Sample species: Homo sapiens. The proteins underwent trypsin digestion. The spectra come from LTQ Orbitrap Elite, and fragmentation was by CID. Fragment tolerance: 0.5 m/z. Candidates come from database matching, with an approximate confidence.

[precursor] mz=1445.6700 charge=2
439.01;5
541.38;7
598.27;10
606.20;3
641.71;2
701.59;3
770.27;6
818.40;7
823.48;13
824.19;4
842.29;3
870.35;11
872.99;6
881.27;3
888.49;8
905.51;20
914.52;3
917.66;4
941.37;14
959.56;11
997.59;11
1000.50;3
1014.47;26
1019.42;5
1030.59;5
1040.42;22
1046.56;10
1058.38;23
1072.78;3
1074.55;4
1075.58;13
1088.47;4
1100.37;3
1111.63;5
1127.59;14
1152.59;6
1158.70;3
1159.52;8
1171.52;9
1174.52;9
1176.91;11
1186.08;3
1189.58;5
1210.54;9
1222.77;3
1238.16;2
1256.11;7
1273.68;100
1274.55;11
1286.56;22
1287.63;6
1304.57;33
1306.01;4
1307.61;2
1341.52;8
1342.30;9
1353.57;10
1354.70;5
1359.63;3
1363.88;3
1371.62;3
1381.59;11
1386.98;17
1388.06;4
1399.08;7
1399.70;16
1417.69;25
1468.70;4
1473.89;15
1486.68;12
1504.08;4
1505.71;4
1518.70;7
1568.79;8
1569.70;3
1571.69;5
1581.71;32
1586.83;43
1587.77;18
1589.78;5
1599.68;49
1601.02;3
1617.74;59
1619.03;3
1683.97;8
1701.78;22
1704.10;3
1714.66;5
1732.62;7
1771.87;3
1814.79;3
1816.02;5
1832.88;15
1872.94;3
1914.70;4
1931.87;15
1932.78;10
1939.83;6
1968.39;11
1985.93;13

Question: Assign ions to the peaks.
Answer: 818.40 -> y7, 905.51 -> y8 +S, 1075.58 -> y10 +GI, 1273.68 -> y12 +PT, 1386.98 -> y13 +L, 1473.89 -> y14 +S, 1586.83 -> y15 +I, 1701.78 -> y16 +D, 1832.88 -> y17 +M, 1931.87 -> y18 +V, 1186.08 -> y23²⁺, 1381.59 -> y27²⁺, 959.56 -> b10, 1058.38 -> b11 +V, 1189.58 -> b12 +M, 1304.57 -> b13 +D, 1417.69 -> b14 +I, 1617.74 -> b16 +SL, 1714.66 -> b17 +P, 1872.94 -> b19 +TG, 1985.93 -> b20 +I, 1000.50 -> y9-H2O, 1158.70 -> y11-H2O, 1159.52 -> y11-NH3, 1568.79 -> y15-H2O, 1683.97 -> y16-H2O, 1814.79 -> y17-H2O, 870.35 -> b9-H2O, 941.37 -> b10-H2O, 1040.42 -> b11-H2O, 1171.52 -> b12-H2O, 1286.56 -> b13-H2O, 1399.70 -> b14-H2O, 1486.68 -> b15-H2O, 1599.68 -> b16-H2O, 1030.59 -> a11, 1589.78 -> a16, 888.49 -> b9 or y8-NH3, 1274.55 -> y12+i, 1287.63 -> b13-H2O+i, 1388.06 -> y13+i, 1569.70 -> y15-H2O+i, 1587.77 -> y15+i, 1932.78 -> y18+i

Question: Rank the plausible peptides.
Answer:
  EESSSGSSHAVMDISLPTGISANEEDLK, secure, 99%

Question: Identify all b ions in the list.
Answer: b10, b11, b12, b13, b14, b16, b17, b19 and b20.

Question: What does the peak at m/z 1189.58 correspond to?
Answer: The identity of the m/z 1189.58 peak is b12: the first 12 residues (EESSSGSSHAVM), charge 1+.

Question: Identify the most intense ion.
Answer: m/z 1273.68 is assigned as y12, that is, the last 12 residues (PTGISANEEDLK), charge 1+.